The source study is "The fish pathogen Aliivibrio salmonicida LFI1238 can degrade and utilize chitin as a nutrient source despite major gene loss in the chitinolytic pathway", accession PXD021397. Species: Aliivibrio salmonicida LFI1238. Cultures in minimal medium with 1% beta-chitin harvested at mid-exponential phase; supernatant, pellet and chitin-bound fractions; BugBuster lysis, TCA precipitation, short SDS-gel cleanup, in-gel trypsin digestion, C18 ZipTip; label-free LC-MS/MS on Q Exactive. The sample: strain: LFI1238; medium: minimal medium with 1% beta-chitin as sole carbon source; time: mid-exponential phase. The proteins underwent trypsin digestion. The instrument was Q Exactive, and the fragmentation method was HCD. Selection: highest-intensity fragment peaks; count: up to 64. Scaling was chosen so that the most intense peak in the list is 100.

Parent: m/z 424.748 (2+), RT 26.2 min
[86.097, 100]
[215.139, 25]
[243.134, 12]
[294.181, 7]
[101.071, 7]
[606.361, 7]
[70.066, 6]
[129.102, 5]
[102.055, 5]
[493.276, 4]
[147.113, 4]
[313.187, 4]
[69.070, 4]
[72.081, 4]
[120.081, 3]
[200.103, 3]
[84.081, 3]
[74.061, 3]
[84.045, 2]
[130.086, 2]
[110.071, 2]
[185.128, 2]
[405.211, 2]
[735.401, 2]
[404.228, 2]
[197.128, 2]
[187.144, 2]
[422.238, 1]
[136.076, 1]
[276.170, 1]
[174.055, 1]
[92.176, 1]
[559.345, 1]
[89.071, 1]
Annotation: 147.113 y1, 294.181 y2, 422.238 y3, 493.276 y4, 606.361 y5, 735.401 y6, 243.134 b2, 129.102 y1-H2O, 130.086 y1-NH3, 276.170 y2-H2O, 404.228 y3-H2O, 405.211 y3-NH3, 215.139 a2, 185.128 int(LA), 200.103 int(AQ), 313.187 int(LAQ), 84.045 immonium E-H2O, 84.081 immonium K-NH3, 86.097 immonium L/I, 101.071 immonium Q, 102.055 immonium E, 120.081 immonium F
Match: IELAQFK
Confidence in the match: 99%
PTMs: none
Elemental formula: C40H65N9O11
Theoretical neutral mass: 847.4804 Da
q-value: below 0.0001
Organism: Aliivibrio salmonicida
Residues the ladder does not order: none